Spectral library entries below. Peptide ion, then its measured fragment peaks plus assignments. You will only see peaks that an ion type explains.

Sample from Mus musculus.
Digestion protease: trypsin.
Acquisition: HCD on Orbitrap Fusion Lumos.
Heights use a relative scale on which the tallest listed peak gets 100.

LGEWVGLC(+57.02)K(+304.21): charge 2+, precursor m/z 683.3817
102.055 Th, 4 = imm E
143.118 Th, 3 = a2
159.092 Th, 42 = imm W
171.113 Th, 17 = b2
187.071 Th, 6 = int. GE
258.160 Th, 15 = int. WV-CO
270.181 Th, 3 = int. VGL
272.161 Th, 4 = a3
286.155 Th, 7 = int. WV
288.135 Th, 4 = int. EW-CO
298.119 Th, 5 = int. EW-H2O
300.156 Th, 28 = b3
305.215 Th, 7 = whole tag
316.129 Th, 11 = int. EW
343.178 Th, 3 = int. WVG
355.140 Th, 3 = int. GEW-H2O
373.151 Th, 18 = int. GEW
451.320 Th, 31 = y1
458.240 Th, 11 = a4
472.220 Th, 4 = int. GEWV
486.235 Th, 15 = b4
557.310 Th, 3 = a5
585.304 Th, 7 = b5
611.351 Th, 59 = y2
642.326 Th, 3 = b6
724.436 Th, 14 = y3
781.457 Th, 100 = y4
880.526 Th, 24 = y5
1066.605 Th, 2 = y6
P(correct): 99%

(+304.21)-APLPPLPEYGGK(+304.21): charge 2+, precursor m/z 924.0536
211.144 Th, 6 = int. PL
227.102 Th, 5 = int. PE
305.214 Th, 32 = whole tag
308.197 Th, 13 = int. PLP
348.257 Th, 29 = a1
376.252 Th, 100 = b1
451.321 Th, 16 = y1
473.305 Th, 11 = b2
477.763 Th, 5 = y6²⁺
508.343 Th, 9 = y2
534.291 Th, 6 = int. PPLPE
548.337 Th, 6 = y3-NH3
558.393 Th, 30 = a3
565.364 Th, 18 = y3
586.389 Th, 59 = b3
631.360 Th, 43 = y9²⁺
728.426 Th, 16 = y4
893.575 Th, 5 = b6
954.521 Th, 74 = y6
1067.603 Th, 7 = y7
1164.659 Th, 14 = y8
1261.711 Th, 88 = y9
1471.842 Th, 8 = y11
P(correct): 99%

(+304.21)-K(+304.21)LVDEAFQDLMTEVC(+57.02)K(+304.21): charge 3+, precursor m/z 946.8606
305.214 Th, 22 = whole tag
451.320 Th, 44 = y1
475.340 Th, 16 = b3²⁺
532.853 Th, 36 = b4²⁺
597.376 Th, 26 = b5²⁺
611.352 Th, 73 = y2
632.893 Th, 41 = b6²⁺
710.422 Th, 27 = y3
770.456 Th, 27 = b8²⁺
827.968 Th, 100 = b9²⁺
850.604 Th, 16 = b2
884.513 Th, 20 = b10²⁺
885.011 Th, 27 = b10²⁺ M+1
940.508 Th, 25 = y5
1071.542 Th, 22 = y6
P(correct): 99%

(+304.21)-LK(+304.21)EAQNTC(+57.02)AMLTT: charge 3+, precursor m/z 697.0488
102.055 Th, 5 = y1-H2O
104.053 Th, 10 = imm M
120.066 Th, 7 = y1
187.144 Th, 5 = int. LT-CO
203.103 Th, 18 = y2-H2O
215.139 Th, 12 = int. LT
221.113 Th, 18 = y2
305.215 Th, 6 = whole tag
316.187 Th, 5 = y3-H2O
363.116 Th, 4 = int. C(+57.02)AM
418.299 Th, 8 = b1
425.805 Th, 17 = b2²⁺
490.326 Th, 29 = b3²⁺
525.845 Th, 32 = b4²⁺
589.874 Th, 59 = b5²⁺
646.896 Th, 43 = b6²⁺
688.415 Th, 16 = b7-H2O²⁺
768.430 Th, 11 = b8-H2O²⁺
777.435 Th, 65 = b8²⁺
804.443 Th, 7 = b9-NH3²⁺
812.954 Th, 100 = b9²⁺
878.474 Th, 23 = b10²⁺
P(correct): 99%